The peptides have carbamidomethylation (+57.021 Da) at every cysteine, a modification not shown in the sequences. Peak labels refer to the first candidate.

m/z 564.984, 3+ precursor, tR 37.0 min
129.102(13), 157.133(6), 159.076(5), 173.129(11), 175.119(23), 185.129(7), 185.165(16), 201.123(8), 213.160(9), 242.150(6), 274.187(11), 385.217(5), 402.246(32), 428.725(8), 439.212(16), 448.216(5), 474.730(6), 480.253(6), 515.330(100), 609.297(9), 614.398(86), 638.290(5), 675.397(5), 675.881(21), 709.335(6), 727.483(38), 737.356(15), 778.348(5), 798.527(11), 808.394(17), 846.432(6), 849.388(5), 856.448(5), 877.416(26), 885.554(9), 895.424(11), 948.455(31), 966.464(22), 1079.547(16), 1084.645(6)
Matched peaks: 515.330 is y4 | 614.398 is y5 | 727.483 is y6 | 402.246 is y3 | 948.455 is b11-18 | 877.416 is b10-18 | 175.119 is y1 | 966.464 is b11 | 675.881 is y13^2+ | 808.394 is b9 | 185.165 is internal LV-28 | 439.212 is b10-18^2+ | 1079.547 is b12 | 737.356 is b8 | 173.129 is a2 | 798.527 is y7 | 274.187 is y2 | 895.424 is b10 | 609.297 is b6 | 213.160 is internal LV | 885.554 is y8 | 201.123 is b2 | 185.129 is internal AL | 474.730 is b11-18^2+ | 157.133 is internal AL-28 | 1084.645 is y11 | 480.253 is b5 | 242.150 is internal LQ | 159.076 is internal AS | 385.217 is y3-17 | 448.216 is b10^2+
Leading candidate: VTAAHEGAASALVLQVR - high, 99%
Chemical formula: C73H125N23O23; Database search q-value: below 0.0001; Species: Frankia alni; Measured neutral mass: 1691.930 Da; Order not shown by the fragments: V1-T2, G7-A8

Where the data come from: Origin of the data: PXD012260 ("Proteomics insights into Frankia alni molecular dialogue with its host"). This one is from Frankia alni ACN14a. Sample conditions: strain: ACN14a. Protease for the digest: trypsin. The mass spectrometer was Q Exactive.